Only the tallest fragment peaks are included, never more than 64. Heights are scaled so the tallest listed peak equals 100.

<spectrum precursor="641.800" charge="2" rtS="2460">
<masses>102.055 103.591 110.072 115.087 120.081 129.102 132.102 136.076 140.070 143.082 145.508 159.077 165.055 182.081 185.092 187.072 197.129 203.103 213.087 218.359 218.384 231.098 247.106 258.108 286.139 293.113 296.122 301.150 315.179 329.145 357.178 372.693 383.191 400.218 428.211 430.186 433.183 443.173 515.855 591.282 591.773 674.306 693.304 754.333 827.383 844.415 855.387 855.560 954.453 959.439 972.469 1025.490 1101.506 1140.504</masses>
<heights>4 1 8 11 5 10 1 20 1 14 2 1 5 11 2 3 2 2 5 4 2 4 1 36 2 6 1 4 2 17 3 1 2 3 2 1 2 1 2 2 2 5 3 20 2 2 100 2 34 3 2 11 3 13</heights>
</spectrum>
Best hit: AADAVTGRTEEY [almost certain]
Bond coverage: 7 of 11 | Source protein: Serine/threonine-protein kinase WNK1 (WNK1, Q9H4A3) | Protein positions: 43-54 | Taxon: Homo sapiens | Neutral mass: 1281.585 Da
Assignments: imm. E (102.06); a2 (115.09); imm. Y (136.08); b2 (143.08); internal TG (159.08); y1 (182.08); internal AD (187.07); internal TE-CO (203.10); internal TE-H2O (213.09); internal TE (231.10); b3 (258.11); internal DAV (286.14); y2-H2O (293.11); a4 (301.15); internal TGR (315.18); b4 (329.15); internal ADAV (357.18); a5 (400.22); b5 (428.21); y6 (754.33); y7 (855.39); y8 (954.45); b10 (972.47); y9 (1025.49); b11 (1101.51); y10 (1140.50)

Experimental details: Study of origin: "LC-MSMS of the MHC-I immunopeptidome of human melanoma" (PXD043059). The sample analysed here came from Homo sapiens. The sample: extract: MHC class I immunoprecipitated peptides. Which protease was used? None; the peptides were measured undigested. What were the spectra measured on? orbitrap.